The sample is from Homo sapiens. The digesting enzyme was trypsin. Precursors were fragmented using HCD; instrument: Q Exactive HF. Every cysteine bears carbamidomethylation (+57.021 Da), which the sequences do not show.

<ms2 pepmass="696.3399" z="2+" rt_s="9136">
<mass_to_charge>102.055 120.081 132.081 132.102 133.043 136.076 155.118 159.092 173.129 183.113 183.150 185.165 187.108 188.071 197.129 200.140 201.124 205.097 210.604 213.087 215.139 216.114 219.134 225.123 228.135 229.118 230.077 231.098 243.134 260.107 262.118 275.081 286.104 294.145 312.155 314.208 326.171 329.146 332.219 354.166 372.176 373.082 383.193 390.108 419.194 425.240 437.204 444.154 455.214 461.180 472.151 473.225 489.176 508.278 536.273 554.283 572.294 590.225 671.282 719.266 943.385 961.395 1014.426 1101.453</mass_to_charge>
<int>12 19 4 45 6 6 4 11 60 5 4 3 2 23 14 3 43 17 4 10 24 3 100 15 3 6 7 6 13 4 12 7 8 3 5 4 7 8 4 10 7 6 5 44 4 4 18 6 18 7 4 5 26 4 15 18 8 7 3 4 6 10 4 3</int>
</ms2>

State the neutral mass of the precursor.
1390.665 Da = 2 × (m/z − 1.00728).

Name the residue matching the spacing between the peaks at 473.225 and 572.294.
Gap: 99.069 | Match: valine (V) | Residue mass: 99.068

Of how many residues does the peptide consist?
Length: 12 residues.

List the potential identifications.
  ELETVCNDVLSL [very strong, 99%]

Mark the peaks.
102.06 a1, 132.10 y1, 133.04 C(cam) immonium, 201.12 y2-H2O, 213.09 internal ET-H2O, 215.14 a2, 219.13 y2, 225.12 b2-H2O, 230.08 internal ND, 231.10 internal ET, 243.13 b2, 260.11 internal VC, 275.08 internal CN, 314.21 y3-H2O, 329.15 internal NDV, 332.22 y3, 354.17 b3-H2O, 372.18 b3, 390.11 internal CND, 455.21 b4-H2O, 473.23 b4, 489.18 internal VCND, 554.28 b5-H2O, 572.29 b5, 943.39 b8-H2O, 961.40 b8